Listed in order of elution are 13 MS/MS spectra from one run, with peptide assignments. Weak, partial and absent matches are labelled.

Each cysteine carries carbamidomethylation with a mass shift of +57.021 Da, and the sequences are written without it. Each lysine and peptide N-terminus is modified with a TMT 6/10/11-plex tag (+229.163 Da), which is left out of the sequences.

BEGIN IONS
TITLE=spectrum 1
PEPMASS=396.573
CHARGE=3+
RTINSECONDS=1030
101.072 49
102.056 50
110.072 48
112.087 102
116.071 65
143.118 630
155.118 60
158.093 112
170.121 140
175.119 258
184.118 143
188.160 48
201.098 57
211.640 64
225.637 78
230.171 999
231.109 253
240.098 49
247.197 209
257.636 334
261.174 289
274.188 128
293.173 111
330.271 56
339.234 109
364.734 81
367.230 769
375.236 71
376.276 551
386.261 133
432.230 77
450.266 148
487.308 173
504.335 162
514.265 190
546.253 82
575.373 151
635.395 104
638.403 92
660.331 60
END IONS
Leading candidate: unknown
Observed mass: 1186.697 Da

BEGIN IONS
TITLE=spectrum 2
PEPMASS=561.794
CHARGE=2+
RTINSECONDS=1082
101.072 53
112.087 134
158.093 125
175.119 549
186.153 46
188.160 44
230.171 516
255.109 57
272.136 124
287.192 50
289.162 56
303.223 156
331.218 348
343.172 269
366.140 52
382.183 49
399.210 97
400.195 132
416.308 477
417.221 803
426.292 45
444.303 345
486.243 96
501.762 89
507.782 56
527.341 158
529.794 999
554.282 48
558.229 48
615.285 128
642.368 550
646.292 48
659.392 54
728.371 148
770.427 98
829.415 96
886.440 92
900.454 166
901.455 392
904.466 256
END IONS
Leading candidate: none found
Observed mass: 1121.573 Da

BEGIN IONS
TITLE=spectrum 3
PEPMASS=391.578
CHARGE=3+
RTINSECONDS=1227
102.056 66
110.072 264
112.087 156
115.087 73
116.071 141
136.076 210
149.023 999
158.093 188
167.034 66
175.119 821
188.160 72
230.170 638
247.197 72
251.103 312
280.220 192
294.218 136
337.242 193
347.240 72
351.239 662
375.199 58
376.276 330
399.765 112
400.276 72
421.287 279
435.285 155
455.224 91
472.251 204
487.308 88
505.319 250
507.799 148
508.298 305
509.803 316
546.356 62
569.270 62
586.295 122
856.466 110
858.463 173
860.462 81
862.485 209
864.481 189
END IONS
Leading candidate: no peptide assigned
Observed mass: 1171.712 Da

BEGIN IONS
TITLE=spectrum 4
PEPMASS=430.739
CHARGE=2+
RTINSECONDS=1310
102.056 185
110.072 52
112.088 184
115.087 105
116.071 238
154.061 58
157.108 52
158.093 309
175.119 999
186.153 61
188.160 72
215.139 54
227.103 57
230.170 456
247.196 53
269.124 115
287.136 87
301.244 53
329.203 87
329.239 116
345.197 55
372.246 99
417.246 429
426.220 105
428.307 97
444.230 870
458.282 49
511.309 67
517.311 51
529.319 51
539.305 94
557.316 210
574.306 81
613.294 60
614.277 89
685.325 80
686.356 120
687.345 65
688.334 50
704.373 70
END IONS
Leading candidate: unknown
Observed mass: 859.463 Da

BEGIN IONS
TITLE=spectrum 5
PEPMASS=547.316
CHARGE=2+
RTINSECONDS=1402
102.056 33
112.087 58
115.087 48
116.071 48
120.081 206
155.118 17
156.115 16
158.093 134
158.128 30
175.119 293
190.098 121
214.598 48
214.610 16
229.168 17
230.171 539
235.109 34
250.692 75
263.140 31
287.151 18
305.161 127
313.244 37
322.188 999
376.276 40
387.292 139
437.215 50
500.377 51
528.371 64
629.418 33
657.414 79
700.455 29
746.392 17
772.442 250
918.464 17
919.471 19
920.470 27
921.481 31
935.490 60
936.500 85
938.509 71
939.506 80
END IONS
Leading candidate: not identified
Observed mass: 1092.617 Da

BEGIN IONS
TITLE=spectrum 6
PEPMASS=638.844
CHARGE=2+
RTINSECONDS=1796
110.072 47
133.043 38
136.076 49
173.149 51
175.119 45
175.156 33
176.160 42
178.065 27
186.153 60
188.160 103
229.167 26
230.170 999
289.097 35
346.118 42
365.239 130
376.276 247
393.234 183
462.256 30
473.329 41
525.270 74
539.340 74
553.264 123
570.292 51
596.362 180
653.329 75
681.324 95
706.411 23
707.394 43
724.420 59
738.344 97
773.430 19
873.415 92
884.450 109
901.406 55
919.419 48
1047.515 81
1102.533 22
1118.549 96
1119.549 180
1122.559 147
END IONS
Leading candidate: unknown
Observed mass: 1275.673 Da

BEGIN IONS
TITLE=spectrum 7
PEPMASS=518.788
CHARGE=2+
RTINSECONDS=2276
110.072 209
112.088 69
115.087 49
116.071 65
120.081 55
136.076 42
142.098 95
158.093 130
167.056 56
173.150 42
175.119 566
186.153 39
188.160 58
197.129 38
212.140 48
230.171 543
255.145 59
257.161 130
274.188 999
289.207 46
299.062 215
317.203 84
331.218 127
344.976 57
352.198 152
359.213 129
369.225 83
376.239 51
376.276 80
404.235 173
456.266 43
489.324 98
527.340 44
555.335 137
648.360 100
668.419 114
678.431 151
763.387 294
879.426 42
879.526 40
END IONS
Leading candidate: SSIMDVR
Chance of being right: 70%
Observed mass: 1035.561 Da
Ions assigned: imm(R-NH3) at 112.09, y1-NH3+ at 158.09, y1+ at 175.12, intact tag at 230.17, y2-NH3+ at 257.16, y2+ at 274.19, a1+ at 289.21, b1+ at 317.20, a2+ at 376.24, b2+ at 404.24, a3+ at 489.32, b4+ at 648.36, b5+ at 763.39
Apparently also in the isolation window: EPVLPPR [z=2] - y3+ at 369.23, b2+ at 456.27, b3+ at 555.34, b4+ at 668.42, y6+ at 678.43

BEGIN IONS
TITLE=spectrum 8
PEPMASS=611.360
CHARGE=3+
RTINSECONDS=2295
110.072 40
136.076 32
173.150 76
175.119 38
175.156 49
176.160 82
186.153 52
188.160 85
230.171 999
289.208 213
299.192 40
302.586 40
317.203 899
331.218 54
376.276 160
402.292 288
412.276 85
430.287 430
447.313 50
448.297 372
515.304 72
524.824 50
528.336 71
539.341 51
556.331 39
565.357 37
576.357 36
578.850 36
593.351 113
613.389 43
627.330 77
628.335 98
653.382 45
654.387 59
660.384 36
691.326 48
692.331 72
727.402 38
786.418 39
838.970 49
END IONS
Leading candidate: none found
Observed mass: 1831.058 Da

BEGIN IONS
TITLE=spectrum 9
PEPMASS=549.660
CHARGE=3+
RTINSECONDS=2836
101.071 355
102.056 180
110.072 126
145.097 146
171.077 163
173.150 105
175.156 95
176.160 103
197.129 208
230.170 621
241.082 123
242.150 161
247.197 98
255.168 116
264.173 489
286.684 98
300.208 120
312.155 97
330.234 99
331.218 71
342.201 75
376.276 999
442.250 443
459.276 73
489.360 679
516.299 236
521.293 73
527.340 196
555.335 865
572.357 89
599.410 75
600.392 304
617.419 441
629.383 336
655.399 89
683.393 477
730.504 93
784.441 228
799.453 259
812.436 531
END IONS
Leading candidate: unidentified
Observed mass: 1645.958 Da

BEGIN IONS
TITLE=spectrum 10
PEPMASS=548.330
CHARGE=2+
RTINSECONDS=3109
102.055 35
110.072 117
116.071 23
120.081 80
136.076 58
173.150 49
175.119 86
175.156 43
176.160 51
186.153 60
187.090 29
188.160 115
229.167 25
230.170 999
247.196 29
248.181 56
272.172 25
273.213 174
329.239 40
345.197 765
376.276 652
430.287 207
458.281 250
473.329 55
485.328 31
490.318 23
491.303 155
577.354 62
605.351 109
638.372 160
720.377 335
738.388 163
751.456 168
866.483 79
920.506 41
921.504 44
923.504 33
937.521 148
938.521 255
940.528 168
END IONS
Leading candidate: unknown
Observed mass: 1094.645 Da

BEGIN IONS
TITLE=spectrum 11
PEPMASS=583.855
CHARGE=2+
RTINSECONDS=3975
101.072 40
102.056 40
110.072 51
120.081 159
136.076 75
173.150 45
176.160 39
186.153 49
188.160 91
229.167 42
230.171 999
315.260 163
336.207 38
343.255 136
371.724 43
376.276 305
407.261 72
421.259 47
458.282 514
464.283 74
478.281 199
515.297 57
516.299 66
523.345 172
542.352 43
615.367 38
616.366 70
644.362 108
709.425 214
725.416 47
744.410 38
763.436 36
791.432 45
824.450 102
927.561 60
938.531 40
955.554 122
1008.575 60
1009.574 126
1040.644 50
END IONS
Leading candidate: not identified
Observed mass: 1165.695 Da

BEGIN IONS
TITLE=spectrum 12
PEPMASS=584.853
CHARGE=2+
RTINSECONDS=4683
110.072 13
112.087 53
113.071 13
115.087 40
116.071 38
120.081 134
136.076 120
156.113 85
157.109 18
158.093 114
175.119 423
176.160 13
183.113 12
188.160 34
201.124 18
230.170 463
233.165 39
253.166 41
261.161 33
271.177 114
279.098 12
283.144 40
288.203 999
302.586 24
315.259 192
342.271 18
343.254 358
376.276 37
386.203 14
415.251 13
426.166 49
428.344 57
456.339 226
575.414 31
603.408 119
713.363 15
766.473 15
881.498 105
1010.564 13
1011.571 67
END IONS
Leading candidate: LIFYDLR
Chance of being right: 80%
Observed mass: 1167.691 Da
Ions assigned: imm(R-NH3) at 112.09, imm(F) at 120.08, imm(Y) at 136.08, y1-H2O+ at 157.11, y1-NH3+ at 158.09, y1+ at 175.12, intact tag at 230.17, internal IF-CO at 233.17, internal IF at 261.16, y2-NH3+ at 271.18, internal YD at 279.10, y2+ at 288.20, a1+ at 315.26, b1+ at 343.25, y3-NH3+ at 386.20, internal FYD at 426.17, a2+ at 428.34, b2+ at 456.34, a3+ at 575.41, b3+ at 603.41, y5+ at 713.36, b4+ at 766.47, b5+ at 881.50

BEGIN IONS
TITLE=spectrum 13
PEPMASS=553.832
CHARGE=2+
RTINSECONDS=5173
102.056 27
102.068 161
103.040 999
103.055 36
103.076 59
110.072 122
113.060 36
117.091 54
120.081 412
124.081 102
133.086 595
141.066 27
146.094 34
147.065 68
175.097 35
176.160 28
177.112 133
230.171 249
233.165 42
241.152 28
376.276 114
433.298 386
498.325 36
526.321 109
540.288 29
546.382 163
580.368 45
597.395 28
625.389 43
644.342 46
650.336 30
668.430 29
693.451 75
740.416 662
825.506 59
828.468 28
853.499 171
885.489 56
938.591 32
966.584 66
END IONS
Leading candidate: no reliable match
Observed mass: 1105.649 Da

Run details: The sample was taken from Mus musculus. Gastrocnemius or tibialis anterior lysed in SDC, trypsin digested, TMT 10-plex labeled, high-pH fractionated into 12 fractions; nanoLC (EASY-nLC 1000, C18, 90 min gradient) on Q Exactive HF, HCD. Experimental condition: material: skeletal muscle. Protease for the digest: trypsin. The measurements were made on Q Exactive HF.